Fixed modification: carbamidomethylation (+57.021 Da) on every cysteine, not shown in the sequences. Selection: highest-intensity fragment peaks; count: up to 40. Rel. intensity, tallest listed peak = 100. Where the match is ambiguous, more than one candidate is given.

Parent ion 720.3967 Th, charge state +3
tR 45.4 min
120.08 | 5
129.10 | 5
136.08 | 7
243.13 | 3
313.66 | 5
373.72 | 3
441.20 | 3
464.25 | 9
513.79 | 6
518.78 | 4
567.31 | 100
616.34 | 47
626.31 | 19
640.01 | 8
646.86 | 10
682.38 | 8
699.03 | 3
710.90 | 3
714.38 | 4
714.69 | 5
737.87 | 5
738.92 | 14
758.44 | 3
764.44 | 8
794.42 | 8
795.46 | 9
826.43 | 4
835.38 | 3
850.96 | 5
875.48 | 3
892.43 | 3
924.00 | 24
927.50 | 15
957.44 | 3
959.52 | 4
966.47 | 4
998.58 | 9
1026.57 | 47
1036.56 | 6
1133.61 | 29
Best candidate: ARAPLPSAYVPPLSLPPCPR [0.90]
Error: -1.8 ppm; Explained intensity: 60%; Bond coverage: 7 of 19; Order taken from the database: A1-A8, P12-L13, P16-R20
Fragment assignments: {"136.08": "immonium Y", "313.66": "y5^2", "373.72": "b8-H2O^2", "464.25": "b9^2", "513.79": "b10^2", "518.78": "y9^2", "567.31": "y10^2", "626.31": "y5", "710.90": "b14^2", "758.44": "b15-H2O^2", "764.44": "b8", "826.43": "y7", "927.50": "b9", "998.58": "a10", "1026.57": "b10", "1036.56": "y9", "1133.61": "y10"}

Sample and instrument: These are HCD spectra. The sample consists of synthetic peptides.